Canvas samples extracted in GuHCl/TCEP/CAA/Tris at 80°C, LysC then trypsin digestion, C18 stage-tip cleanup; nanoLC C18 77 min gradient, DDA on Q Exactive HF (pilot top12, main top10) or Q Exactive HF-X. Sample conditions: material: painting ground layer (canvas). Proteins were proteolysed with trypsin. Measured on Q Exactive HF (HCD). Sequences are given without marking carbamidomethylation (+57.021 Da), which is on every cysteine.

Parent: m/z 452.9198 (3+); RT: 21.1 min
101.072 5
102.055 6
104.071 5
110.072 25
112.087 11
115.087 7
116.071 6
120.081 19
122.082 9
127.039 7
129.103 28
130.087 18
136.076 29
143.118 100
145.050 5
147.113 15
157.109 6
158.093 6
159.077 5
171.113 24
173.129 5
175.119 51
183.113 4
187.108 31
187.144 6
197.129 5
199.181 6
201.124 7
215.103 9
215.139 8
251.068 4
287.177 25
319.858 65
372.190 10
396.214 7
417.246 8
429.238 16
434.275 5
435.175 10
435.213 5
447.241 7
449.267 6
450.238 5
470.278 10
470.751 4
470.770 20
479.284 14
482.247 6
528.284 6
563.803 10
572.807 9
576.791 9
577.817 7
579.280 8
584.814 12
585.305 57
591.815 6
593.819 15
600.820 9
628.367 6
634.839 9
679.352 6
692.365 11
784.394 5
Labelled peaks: 175.12 = y1 +R, 417.25 = y3 +LE, 287.18 = y4²⁺ +R, 479.28 = y7²⁺ +IRD, 593.82 = y9²⁺ +ND, 396.21 = y9³⁺, 429.24 = y10³⁺ +V, 171.11 = b2 +AV, 784.39 = b7, 470.75 = b8²⁺ +R, 591.82 = b10²⁺ +LE, 157.11 = y1-H2O, 158.09 = y1-NH3, 470.28 = y7-H2O²⁺, 470.77 = y7-NH3²⁺, 528.28 = y8-NH3²⁺, 584.81 = y9-H2O²⁺, 585.31 = y9-NH3²⁺, 634.84 = y10-NH3²⁺, 143.12 = a2, 447.24 = precursor-NH3³⁺, 102.06 = imm(E), 112.09 = imm(R-NH3)
Top candidate: AVNDIRDRLER
Est. probability: 0.98
Formula: C55H97N21O19; Error: +7.8 ppm; Bond coverage: 6 of 10; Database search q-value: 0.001; Order not shown by the fragments: N3-D4, I5-D7, L9-E10